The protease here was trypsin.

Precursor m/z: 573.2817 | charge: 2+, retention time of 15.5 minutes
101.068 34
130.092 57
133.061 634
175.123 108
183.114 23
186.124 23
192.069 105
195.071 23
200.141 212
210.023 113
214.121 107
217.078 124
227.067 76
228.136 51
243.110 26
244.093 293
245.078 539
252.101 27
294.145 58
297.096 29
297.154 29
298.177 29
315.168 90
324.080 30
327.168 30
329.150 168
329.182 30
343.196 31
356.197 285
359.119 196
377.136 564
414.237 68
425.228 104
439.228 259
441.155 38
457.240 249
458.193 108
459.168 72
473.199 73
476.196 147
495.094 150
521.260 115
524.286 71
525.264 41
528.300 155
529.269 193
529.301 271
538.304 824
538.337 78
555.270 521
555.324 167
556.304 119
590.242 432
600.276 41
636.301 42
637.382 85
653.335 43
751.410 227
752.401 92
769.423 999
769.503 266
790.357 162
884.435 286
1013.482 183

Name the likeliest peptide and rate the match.
1) NLQTVNVDEN (prob. 99%)

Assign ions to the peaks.
y1: 133.061
a2: 200.141
b2: 228.136
y2-H2O: 244.093
y2-NH3: 245.078
internal TVN-H2O: 297.154
internal TVN: 315.168
internal QTV: 329.182
internal LQT: 343.196
b3: 356.197
y3-H2O: 359.119
y3: 377.136
internal TVNV: 414.237
b4-H2O: 439.228
b4: 457.240
y4-H2O: 458.193
y4-NH3: 459.168
y4: 476.196
b5-H2O: 538.304
b5: 556.304
y5: 590.242
b6-NH3: 653.335
b7-H2O: 751.410
b7-NH3: 752.401
b7: 769.423
y7: 790.357
b8: 884.435
b9: 1013.482